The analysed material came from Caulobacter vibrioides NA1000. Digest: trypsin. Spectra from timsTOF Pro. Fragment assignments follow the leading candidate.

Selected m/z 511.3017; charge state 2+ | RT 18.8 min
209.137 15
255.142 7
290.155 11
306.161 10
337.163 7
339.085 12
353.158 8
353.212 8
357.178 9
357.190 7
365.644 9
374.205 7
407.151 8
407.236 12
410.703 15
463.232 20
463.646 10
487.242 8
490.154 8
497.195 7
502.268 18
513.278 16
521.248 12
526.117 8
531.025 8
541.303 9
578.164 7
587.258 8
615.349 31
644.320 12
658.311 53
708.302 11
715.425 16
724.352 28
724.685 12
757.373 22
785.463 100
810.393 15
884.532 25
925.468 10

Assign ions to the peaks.
209.137  a2
290.155  b3-H2O
353.212  b8++
357.190  y4-NH3
374.205  y4
407.236  b4
502.268  y6
615.349  y7
785.463  y9
884.532  y10

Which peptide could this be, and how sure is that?
HVAVIGAGAAR, 0.99

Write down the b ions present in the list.
b4 and b8.

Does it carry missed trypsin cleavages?
Missed cleavages: none.

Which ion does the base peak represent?
m/z 785.463 is y9: the last 9 residues (AVIGAGAAR), charge 1+.